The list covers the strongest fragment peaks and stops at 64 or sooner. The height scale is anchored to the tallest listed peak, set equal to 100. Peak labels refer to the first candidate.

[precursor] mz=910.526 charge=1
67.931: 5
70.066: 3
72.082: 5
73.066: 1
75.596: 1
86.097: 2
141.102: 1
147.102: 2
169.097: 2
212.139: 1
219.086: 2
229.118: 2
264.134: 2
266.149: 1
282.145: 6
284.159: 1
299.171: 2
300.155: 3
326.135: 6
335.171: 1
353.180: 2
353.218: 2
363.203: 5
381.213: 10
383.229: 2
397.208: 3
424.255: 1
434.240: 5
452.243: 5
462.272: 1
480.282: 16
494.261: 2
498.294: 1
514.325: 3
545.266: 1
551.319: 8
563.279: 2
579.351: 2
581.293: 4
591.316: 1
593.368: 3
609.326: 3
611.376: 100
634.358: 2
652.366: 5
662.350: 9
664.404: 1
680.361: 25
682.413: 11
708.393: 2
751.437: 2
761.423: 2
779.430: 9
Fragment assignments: y5 (514.33) | y6 (611.38) | y7 (682.41) | b2 (229.12) | b3 (300.16) | b4 (397.21) | b5 (494.26) | b6 (581.29) | b7 (680.36) | b8 (779.43) | y6-H2O (593.37) | y7-H2O (664.40) | b6-H2O (563.28) | b7-H2O (662.35) | b8-H2O (761.42) | a7 (652.37) | a8 (751.44) | int. AP-CO (141.10) | int. AP (169.10) | int. PPS-H2O (264.13) | int. APP (266.15) | int. PPS (282.15) | int. PSV (284.16) | int. APPS (353.18) | int. PPSV (381.21) | int. PSVV (383.23) | int. PPSVV (480.28) | immonium P (70.07) | immonium V (72.08) | immonium L/I (86.10)
Interpretation: VEAPPSVVL (99%)
PTMs: none | Formula: C42H71N9O13 | Bonds covered: 7 of 8 | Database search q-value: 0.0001 | Measured neutral mass: 909.519 Da | Stretches of unproven order: V1-E2

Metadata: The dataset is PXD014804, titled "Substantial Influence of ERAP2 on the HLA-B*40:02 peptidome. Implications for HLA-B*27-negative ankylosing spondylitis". Sample: Homo sapiens. Conditions of this sample: strain: HMy2.C1R transfected with HLA-B*40:02; material: B lymphoblastoid cells; extract: HLA class I-bound peptides (W6/32 immunoaffinity, acid elution). Data were acquired on peptides that had not been treated with a protease. Instrument = Q Exactive; fragmentation = HCD.